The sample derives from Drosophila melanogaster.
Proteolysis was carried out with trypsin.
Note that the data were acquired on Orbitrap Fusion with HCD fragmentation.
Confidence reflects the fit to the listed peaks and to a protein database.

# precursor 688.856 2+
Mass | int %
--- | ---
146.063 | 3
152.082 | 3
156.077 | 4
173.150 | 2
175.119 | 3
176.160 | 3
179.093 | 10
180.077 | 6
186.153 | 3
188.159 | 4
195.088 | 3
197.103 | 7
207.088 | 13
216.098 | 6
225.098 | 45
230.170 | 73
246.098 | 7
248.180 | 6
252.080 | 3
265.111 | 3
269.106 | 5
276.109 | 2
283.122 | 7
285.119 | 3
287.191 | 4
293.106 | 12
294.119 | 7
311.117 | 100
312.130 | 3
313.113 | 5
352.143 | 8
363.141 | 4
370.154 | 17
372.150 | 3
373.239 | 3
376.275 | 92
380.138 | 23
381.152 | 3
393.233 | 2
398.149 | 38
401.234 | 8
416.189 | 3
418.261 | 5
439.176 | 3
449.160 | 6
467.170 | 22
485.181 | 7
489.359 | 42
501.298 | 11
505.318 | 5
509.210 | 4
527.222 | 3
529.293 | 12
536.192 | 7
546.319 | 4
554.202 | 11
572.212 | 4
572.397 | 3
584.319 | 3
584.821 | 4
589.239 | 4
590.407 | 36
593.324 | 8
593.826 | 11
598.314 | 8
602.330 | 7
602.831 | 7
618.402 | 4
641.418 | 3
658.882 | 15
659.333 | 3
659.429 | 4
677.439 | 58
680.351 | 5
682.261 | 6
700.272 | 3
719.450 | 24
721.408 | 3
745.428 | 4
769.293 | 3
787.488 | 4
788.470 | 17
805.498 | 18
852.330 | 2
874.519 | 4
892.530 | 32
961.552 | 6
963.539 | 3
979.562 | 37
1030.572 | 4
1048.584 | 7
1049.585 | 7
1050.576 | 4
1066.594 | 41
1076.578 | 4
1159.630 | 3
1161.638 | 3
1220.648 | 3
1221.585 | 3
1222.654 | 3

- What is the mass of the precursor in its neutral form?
  In daltons, 1375.697, from (m/z − 1.00728) × 2.

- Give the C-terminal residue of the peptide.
  That is lysine (K).

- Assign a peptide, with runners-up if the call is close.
  1. [+42.0106]-MHSSSQSTLK[+229.1629] (0.99)

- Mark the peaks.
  [(146.063, "a(1)+"), (197.103, "internal HS-CO"), (207.088, "internal HS-H2O"), (216.098, "internal SQ"), (225.098, "internal HS"), (230.170, "tag ion"), (283.122, "a(2)+"), (293.106, "b(2)-H2O+"), (294.119, "internal HSS-H2O"), (311.117, "b(2)+"), (312.130, "internal HSS"), (370.154, "a(3)+"), (376.275, "y(1)+"), (380.138, "b(3)-H2O+"), (398.149, "b(3)+"), (467.170, "b(4)-H2O+"), (485.181, "b(4)+"), (489.359, "y(2)+"), (554.202, "b(5)-H2O+"), (572.212, "b(5)+"), (572.397, "y(3)-H2O+"), (590.407, "y(3)+"), (593.324, "y(9)-H2O++"), (593.826, "y(9)-H2O++ M+1"), (602.330, "y(9)++"), (602.831, "y(9)++ M+1"), (659.429, "y(4)-H2O+"), (677.439, "y(4)+"), (682.261, "b(6)-H2O+"), (700.272, "b(6)+"), (769.293, "b(7)-H2O+"), (787.488, "y(5)-H2O+"), (788.470, "y(5)-NH3+"), (805.498, "y(5)+"), (874.519, "y(6)-H2O+"), (892.530, "y(6)+"), (961.552, "y(7)-H2O+"), (979.562, "y(7)+"), (1048.584, "y(8)-H2O+"), (1049.585, "y(8)-H2O+ M+1"), (1066.594, "y(8)+")]

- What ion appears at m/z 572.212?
  The identity of the m/z 572.212 peak is b(5)+: the first 5 residues (MHSSS), charge 1+.

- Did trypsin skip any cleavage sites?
  Missed cleavages: none.